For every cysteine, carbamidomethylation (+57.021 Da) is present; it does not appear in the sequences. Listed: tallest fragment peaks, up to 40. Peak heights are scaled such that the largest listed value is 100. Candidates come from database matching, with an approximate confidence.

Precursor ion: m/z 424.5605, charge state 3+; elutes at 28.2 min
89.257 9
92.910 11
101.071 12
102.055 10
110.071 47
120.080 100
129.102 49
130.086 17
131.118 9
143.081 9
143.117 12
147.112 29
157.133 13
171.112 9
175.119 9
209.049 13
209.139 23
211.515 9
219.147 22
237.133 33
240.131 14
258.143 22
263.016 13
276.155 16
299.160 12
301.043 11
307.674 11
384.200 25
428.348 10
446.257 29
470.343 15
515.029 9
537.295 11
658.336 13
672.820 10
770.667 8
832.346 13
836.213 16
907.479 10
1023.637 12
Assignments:
ion	m/z
y1 +K	147.112
y2 +E	276.155
y4 +GL	446.257
b3 +FVH	384.200
b5²⁺ +VN	299.160
y1-H2O	129.102
y1-NH3	130.086
y2-H2O	258.143
y6-NH3	658.336
a2	219.147
internal GL-CO	143.117
internal GL	171.112
internal VH-CO	209.139
internal VH	237.133
imm Q	101.071
imm E	102.055
imm H	110.071
imm F	120.080
Peptide call: FVHVNQTGLEK
Estimated confidence: 99%
Mods: none; Elemental formula: C57H90N16O17; Monoisotopic mass: 1270.6670 Da; Precursor mass error: -5.7 ppm; Explained intensity: 66%; Protein match: histidine kinase (NITMOv2_3631, A0A0K2GGD8); Taxon: Nitrospira moscoviensis; Measured neutral mass: 1270.660 Da

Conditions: In terms of species, the sample is from Nitrospira moscoviensis. Sample conditions: run type: fraction series; strain: M-1; genome: NZ_CP011801.1; material: cells; medium: NOB mineral salts medium with nitrite; setting: membrane bioreactor, steady state; extract: soluble protein fraction, high pH reversed-phase fractionated; fraction: high pH fraction 5. Protease for the digest: trypsin. The instrument was Q Exactive.